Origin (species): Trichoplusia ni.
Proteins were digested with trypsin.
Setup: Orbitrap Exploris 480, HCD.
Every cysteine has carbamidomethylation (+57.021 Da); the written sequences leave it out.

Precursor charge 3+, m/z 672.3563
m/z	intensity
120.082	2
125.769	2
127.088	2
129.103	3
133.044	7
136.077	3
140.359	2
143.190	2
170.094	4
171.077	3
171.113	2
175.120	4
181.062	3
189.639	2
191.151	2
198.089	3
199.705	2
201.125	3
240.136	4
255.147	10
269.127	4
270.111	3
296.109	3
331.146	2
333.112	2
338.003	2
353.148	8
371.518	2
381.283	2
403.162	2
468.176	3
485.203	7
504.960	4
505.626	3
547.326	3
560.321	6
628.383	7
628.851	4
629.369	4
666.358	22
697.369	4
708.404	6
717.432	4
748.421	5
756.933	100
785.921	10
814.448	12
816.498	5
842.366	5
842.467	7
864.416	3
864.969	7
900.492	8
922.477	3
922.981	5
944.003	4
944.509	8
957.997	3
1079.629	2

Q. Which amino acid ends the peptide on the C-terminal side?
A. Arginine (R)

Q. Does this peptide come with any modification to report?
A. No.

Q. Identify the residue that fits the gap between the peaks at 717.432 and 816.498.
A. Taking the difference yields 99.066, in agreement with valine (V), residue mass 99.068.

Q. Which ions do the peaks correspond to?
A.
m/z 171.11: internal GI
m/z 175.12: y1
m/z 198.09: b2-H2O
m/z 269.13: b3-H2O
m/z 270.11: b3-NH3
m/z 485.20: b5-H2O
m/z 547.33: y5
m/z 629.37: y12²⁺
m/z 666.36: precursor-H2O³⁺
m/z 708.40: y14²⁺
m/z 717.43: y7
m/z 748.42: y15-NH3²⁺
m/z 756.93: y15²⁺
m/z 814.45: y16²⁺
m/z 816.50: y8
m/z 864.97: y17²⁺
m/z 900.49: y18²⁺
m/z 944.00: y19²⁺
m/z 944.51: y19²⁺+i

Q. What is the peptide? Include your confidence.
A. QSATDPASGRIDVGILTTGR (prob. 0.99)

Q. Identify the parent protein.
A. DNA replication licensing factor MCM4 (LOC113503128, A0A7E5WIZ7), residues 768 to 787.